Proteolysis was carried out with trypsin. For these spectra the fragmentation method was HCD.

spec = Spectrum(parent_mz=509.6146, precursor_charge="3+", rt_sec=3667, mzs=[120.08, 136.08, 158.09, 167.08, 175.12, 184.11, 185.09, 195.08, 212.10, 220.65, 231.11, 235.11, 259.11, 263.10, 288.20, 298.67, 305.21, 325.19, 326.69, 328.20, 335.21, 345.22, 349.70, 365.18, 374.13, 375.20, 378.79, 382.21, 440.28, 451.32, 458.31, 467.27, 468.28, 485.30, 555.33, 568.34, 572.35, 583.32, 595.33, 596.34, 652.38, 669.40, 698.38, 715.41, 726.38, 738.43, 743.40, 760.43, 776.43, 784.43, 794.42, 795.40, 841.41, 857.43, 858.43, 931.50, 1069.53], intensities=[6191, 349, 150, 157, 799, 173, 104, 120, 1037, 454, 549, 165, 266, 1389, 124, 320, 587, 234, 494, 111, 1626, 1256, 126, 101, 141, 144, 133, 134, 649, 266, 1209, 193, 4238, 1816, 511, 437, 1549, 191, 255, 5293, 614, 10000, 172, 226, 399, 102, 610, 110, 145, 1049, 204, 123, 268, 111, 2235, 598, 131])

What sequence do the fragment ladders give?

Precursor record: m/z 509.6146 | charge 3+ | neutral mass 1525.822 Da.

In the y series, reading runs from the C-terminus and begins at water plus a proton (19.018):
y1 175.12: +156.10 = R
y2 288.20: +113.08 = L/I
y3 345.22: +57.02 = G
y4 458.31: +113.09 = L/I
y5 572.35: +114.04 = N
y6 669.40: +97.05 = P
y7 784.43: +115.03 = D
y8 931.50: +147.07 = F
From the last y ion to the whole peptide (MH+): 595.33 = maybe Q + Y, after taking off the terminal +304.21; order not shown

We read the b series from the N-terminus, starting from a proton (1.007):
b1 468.28: +467.27 = Y with the terminal +304.21
b2 596.34: +128.06 = Q
b3 743.40: +147.06 = F
b4 858.43: +115.03 = D
b6 1069.53: +211.10 = maybe N + P; order not shown

(tmtpro)-YQFDPNLGIR is the matched peptide, and its calculated mass is 1525.821 Da. The steps do not tell L from I, so the letters chosen there are not shown by the ladders.

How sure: almost certain, 99%
Explained peaks: 175.12 (y1), 288.20 (y2), 345.22 (y3), 458.31 (y4), 572.35 (y5), 669.40 (y6), 335.21 (y6^2+), 784.43 (y7), 931.50 (y8), 468.28 (b1), 596.34 (b2), 743.40 (b3), 858.43 (b4), 1069.53 (b6), 158.09 (y1-NH3), 328.20 (y3-NH3), 555.33 (y5-NH3), 652.38 (y6-NH3), 326.69 (y6-NH3^2+), 726.38 (b3-NH3), 841.41 (b4-NH3), 440.28 (a1), 568.34 (a2), 715.41 (a3), 184.11 (int(PN-CO)), 212.10 (int(PN)), 235.11 (int(FD-CO)), 263.10 (int(FD)), 325.19 (int(PNL)), 382.21 (int(PNLG)), 120.08 (immonium F), 136.08 (immonium Y), 305.21 (whole tag)